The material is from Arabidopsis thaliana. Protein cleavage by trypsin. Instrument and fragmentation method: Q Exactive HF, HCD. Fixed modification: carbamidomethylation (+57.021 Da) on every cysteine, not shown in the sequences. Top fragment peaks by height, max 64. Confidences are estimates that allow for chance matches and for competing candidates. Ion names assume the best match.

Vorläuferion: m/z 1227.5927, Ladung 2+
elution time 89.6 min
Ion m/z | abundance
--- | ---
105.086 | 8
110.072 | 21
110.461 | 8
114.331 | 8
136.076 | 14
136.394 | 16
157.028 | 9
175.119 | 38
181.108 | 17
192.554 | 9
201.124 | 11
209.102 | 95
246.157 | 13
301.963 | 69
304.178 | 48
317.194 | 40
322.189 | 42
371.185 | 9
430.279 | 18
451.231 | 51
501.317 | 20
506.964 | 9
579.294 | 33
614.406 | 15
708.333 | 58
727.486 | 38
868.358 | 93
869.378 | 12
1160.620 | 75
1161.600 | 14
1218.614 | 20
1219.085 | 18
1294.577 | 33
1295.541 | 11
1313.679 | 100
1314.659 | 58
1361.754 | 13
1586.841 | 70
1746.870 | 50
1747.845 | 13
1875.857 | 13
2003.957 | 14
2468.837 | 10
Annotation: 175.119 -> y1 +R, 246.157 -> y2 +A, 317.194 -> y3 +A, 430.279 -> y4 +L, 501.317 -> y5 +A, 614.406 -> y6 +L, 727.486 -> y7 +I, 1160.620 -> y11, 1586.841 -> y15, 1746.870 -> y16 +C, 2003.957 -> y18 +QE, 209.102 -> b2 +HA, 322.189 -> b3 +L, 451.231 -> b4 +E, 579.294 -> b5 +Q, 708.333 -> b6 +E, 868.358 -> b7 +C, 1294.577 -> b11, 304.178 -> b3-H2O, 181.108 -> a2, 1219.085 -> precursor-NH3^2, 201.124 -> int. TV, 110.072 -> Imm-H
Peptide: HALEQECPETVSCADILALAAR (very strong, 99%)
PTMs: only the fixed ones; Molecular formula: C102H168N30O36S2; Matched intensity: 68%; Cleavages seen: 14 of 21; Measured neutral mass: 2453.171 Da